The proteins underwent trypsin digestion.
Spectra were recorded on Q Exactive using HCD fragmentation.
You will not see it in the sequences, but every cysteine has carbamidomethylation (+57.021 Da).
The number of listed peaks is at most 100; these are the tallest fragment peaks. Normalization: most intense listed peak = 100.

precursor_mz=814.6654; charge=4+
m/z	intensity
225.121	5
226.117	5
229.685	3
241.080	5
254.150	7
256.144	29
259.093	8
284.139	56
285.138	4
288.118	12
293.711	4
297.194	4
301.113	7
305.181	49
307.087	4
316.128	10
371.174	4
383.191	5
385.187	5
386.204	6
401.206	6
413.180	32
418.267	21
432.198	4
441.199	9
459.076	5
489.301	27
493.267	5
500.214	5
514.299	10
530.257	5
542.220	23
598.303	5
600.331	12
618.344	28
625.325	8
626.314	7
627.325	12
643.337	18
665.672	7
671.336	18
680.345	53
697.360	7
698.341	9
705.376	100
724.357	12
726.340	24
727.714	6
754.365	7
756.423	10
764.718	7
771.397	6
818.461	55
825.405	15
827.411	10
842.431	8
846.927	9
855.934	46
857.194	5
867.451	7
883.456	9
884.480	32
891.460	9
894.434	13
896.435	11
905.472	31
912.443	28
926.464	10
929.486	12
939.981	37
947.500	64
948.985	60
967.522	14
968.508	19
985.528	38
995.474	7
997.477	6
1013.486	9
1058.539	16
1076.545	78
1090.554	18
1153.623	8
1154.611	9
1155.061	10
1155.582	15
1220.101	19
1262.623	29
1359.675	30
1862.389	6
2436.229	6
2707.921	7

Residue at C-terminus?
K, that is, lysine.

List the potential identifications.
1. LSANKELQTPAKENGEVSPWEELSEALSAK 99%

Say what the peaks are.
305.181 y3+ +SAK
418.267 y4+ +L
489.301 y5+ +A
618.344 y6+ +E
705.376 y7+ +S
818.461 y8+ +L
947.500 y9+ +E
1076.545 y10+ +E
1262.623 y11+ +W
1359.675 y12+ +P
680.345 y12++
386.204 b4+
514.299 b5+ +K
643.337 b6+ +E
756.423 b7+ +L
884.480 b8+ +Q
985.528 b9+ +T
493.267 b9++
1153.623 b11+ +PA
855.934 b16++
905.472 b17++ +V
948.985 b18++ +S
1090.554 b20++ +PW
1155.061 b21++ +E
600.331 y6-H2O+
929.486 y9-H2O+
1058.539 y10-H2O+
530.257 y10-NH3++
671.336 y12-H2O++
254.150 b3-H2O+
625.325 b6-H2O+
626.314 b6-NH3+
867.451 b8-NH3+
967.522 b9-H2O+
968.508 b9-NH3+
697.360 b13-NH3++
846.927 b16-H2O++
939.981 b18-H2O++
241.080 internal EE-H2O
256.144 internal PW-CO
259.093 internal EE
284.139 internal PW
288.118 internal SEA
301.113 internal ENG
316.128 internal WE
413.180 internal PWE
500.214 internal SPWE
542.220 internal PWEE

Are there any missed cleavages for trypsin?
Missed cleavages: 2; C-terminal to K5 and K12.

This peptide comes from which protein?
Coilin (COIL, Q8RWK8), residues 534 to 563.

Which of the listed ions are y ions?
y3, y4, y5, y6, y7, y8, y9, y10, y11 and y12.

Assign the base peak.
The annotation at m/z 705.376 is y7+, which stands for the last 7 residues (SEALSAK), charge 1+.